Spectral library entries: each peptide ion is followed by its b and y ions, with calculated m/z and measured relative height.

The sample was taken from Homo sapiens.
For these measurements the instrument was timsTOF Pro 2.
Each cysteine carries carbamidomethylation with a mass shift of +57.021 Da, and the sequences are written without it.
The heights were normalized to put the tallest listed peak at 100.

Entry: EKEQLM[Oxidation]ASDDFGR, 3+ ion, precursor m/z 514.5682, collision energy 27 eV
232.140 47.7 y2
247.622 51.8 y4 2+
314.669 40.5 b5 2+
348.651 53.9 y6 2+
379.209 15.9 y3
387.187 26.1 b3
457.687 24.6 y8 2+
494.236 69.2 y4
514.229 52.8 y9 2+
515.246 44.1 b4
609.263 100.0 y5
628.330 48.7 b5
642.780 13.3 y11 2+
684.293 20.5 b12 2+
696.295 64.6 y6
706.827 5.1 y12 2+
767.332 45.6 y7
775.365 29.2 b6
846.403 21.5 b7
914.367 37.4 y8

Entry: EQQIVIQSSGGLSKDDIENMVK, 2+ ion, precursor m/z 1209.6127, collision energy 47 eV
491.265 63.5 y4
499.251 72.9 b4
598.320 72.9 b5
711.404 60.8 b6
733.391 82.4 y6
839.462 91.9 b7
848.418 32.4 y7
963.445 66.2 y8
1013.526 67.6 b9
1091.540 47.3 y9
1178.572 100.0 y10

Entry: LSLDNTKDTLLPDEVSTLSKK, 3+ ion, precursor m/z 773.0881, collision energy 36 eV
362.240 9.0 y3
429.234 6.0 b4
475.324 9.4 y4
494.751 8.2 b9 2+
543.277 18.6 b5
551.293 11.2 b10 2+
552.301 100.0 y10 2+
576.372 6.7 y5
607.835 12.1 b11 2+
608.843 12.2 y11 2+
644.325 15.1 b6
656.361 11.7 b12 2+
663.404 12.9 y6
715.909 7.3 y13 2+
762.472 8.0 y7
772.420 34.2 b7
773.422 84.6 y14 2+
778.396 9.8 b14 2+
827.930 9.4 b15 2+
871.446 6.7 b16 2+
887.447 11.3 b8
887.993 9.0 y16 2+
891.515 8.3 y8
945.015 11.2 y17 2+
988.495 6.7 b9
1002.528 10.1 y18 2+
1006.542 9.8 y9
1059.070 23.6 y19 2+
1101.579 17.4 b10
1102.586 8.0 y20 2+
1103.594 28.2 y10
1214.663 9.2 b11
1216.678 10.3 y11

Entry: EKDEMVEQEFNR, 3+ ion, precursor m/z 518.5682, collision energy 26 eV
289.162 22.5 y2
411.691 28.9 y6 2+
431.187 35.7 b7 2+
436.230 33.3 y3
502.214 12.9 b4
565.273 100.0 y4
633.255 38.2 b5
633.271 23.3 b10 2+
693.331 48.6 y5
732.323 63.0 b6
822.374 90.4 y6
861.366 15.7 b7
921.442 18.5 y7
989.424 23.3 b8

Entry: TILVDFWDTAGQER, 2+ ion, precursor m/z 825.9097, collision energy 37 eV
215.139 35.9 b2
304.162 30.1 y2
328.223 44.9 b3
427.292 92.3 b4
432.220 33.3 y3
489.242 56.4 y4
542.318 30.8 b5
560.279 19.9 y5
661.326 42.9 y6
689.387 59.0 b6
776.353 78.9 y7
875.466 64.1 b7
962.433 100.0 y8
990.493 28.9 b8
1091.541 17.9 b9
1109.501 43.6 y9
1162.578 23.1 b10
1224.528 59.6 y10
1323.596 28.2 y11
1347.658 23.1 b12
1436.680 26.9 y12

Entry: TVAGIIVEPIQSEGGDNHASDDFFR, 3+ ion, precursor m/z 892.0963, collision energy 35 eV
272.160 12.2 b3
322.187 6.5 y2
329.182 47.7 b4
442.266 93.5 b5
469.256 9.2 y3
555.350 47.7 b6
584.283 8.6 y4
612.257 11.8 y10 2+
640.768 18.5 y11 2+
654.419 42.0 b7
669.279 14.1 y12 2+
699.310 12.6 y5
733.800 15.7 y13 2+
777.316 10.0 y14 2+
783.461 41.3 b8
786.342 24.4 y6
841.346 14.7 y15 2+
857.379 16.5 y7
880.514 5.1 b9
897.888 11.8 y16 2+
946.414 84.7 y17 2+
993.598 2.2 b10
994.438 6.7 y8
1010.935 60.7 y18 2+
1046.003 5.1 b21 2+
1060.469 100.0 y19 2+
1108.481 8.1 y9
1117.011 86.8 y20 2+
1121.656 2.0 b11
1173.553 15.9 y21 2+
1202.064 25.0 y22 2+
1208.688 5.3 b12
1223.508 11.8 y10
1237.583 26.5 y23 2+
1337.551 10.6 y12
1466.593 2.2 y13
1553.625 8.3 y14

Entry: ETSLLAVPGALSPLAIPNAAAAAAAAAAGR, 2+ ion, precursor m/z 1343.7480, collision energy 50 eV
232.140 51.0 y2
374.215 67.1 y4
445.252 38.9 y5
516.289 47.0 y6
544.298 8.1 b5
587.326 30.2 y7
615.335 40.9 b6
658.363 28.9 y8
714.403 100.0 b7
811.456 23.5 b8
939.515 14.1 b10
1052.599 15.4 b11
1139.631 47.0 b12
1153.607 31.5 y14
1266.691 17.4 y15
1349.767 36.9 b14
1547.865 17.4 y18